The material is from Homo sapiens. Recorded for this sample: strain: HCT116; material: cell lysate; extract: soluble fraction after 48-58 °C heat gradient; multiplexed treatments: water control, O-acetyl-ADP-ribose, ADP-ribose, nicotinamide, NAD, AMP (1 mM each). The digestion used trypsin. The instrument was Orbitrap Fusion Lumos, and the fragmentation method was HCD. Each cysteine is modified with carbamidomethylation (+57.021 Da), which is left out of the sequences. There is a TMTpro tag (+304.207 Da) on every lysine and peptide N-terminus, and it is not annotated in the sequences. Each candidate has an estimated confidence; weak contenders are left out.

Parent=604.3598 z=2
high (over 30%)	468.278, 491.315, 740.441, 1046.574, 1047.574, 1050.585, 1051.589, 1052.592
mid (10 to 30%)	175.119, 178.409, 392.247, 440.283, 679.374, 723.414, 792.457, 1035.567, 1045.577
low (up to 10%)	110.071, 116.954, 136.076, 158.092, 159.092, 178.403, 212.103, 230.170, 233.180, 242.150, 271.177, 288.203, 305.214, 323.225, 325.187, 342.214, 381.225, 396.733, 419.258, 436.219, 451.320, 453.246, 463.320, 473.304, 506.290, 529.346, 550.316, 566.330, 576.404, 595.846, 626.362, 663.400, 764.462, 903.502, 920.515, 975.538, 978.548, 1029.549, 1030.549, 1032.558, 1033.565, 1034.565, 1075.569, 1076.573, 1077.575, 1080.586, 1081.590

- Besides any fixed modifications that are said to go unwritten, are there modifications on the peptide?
  No reportable modification.

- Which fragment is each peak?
  175.119 (y1 +R) | 288.203 (y2 +L) | 529.346 (y4 +LQ) | 740.441 (y6 +PN) | 468.278 (b1 +Y) | 679.374 (b3 +PN) | 792.457 (b4 +L) | 920.515 (b5 +Q) | 158.092 (y1-NH3) | 271.177 (y2-NH3) | 626.362 (y5-NH3) | 723.414 (y6-NH3) | 440.283 (a1) | 764.462 (a4) | 595.846 (p-NH3^2) | 325.187 (internal-PNL) | 453.246 (internal-PNLQ) | 566.330 (internal-PNLQL) | 136.076 (imm(Y)) | 305.214 (whole tag)

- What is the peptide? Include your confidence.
  YPNLQLR
Conf.: 0.98

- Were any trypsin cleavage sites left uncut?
  No missed sites.